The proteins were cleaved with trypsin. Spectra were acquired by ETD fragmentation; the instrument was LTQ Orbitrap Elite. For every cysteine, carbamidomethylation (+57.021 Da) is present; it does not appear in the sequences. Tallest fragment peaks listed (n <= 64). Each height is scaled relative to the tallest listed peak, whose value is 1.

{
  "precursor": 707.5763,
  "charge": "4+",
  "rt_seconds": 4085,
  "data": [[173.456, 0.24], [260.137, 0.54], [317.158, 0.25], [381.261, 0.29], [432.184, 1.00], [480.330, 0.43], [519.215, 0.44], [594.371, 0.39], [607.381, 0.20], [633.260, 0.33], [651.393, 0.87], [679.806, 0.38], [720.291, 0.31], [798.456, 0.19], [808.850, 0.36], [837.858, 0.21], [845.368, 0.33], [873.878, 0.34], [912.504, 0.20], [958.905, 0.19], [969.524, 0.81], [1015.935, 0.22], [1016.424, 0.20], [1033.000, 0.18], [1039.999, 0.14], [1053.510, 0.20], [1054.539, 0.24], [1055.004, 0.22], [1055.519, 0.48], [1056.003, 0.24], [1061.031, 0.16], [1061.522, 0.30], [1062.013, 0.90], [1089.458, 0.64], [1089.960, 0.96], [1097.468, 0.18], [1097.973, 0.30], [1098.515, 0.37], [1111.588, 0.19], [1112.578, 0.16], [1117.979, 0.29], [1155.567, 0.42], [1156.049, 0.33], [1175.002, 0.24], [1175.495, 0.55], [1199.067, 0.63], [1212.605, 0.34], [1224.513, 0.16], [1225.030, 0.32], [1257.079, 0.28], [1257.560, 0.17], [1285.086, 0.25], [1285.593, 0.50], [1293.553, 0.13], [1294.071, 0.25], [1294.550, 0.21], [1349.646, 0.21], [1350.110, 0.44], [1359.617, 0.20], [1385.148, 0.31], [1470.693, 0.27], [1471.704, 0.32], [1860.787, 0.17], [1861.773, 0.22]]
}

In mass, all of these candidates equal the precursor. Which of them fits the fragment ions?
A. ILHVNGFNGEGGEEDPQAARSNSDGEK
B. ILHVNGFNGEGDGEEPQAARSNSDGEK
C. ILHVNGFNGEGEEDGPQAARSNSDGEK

Answer: A

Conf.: very high, 99%
Peak assignments: 260.137 z2, 317.158 z3, 381.261 c3, 432.184 z4, 480.330 c4, 519.215 z5, 594.371 c5, 633.260 z6, 651.393 c6, 679.806 z13 2+, 720.291 z7, 798.456 c7, 808.850 z15 2+, 912.504 c8, 958.905 z19 2+, 969.524 c9, 1015.935 z20 2+, 1055.004 c20 2+, 1089.458 z21 2+, 1089.960 z21 2+ iso1, 1098.515 c21 2+, 1117.979 z22 2+, 1175.002 z23 2+, 1175.495 z23 2+ iso1, 1199.067 c23 2+, 1212.605 c12, 1224.513 z24 2+, 1285.086 c25 2+, 1285.593 c25 2+ iso1, 1359.617 z13+H, 1470.693 c14, 1471.704 c14 iso1, 1860.787 z18+H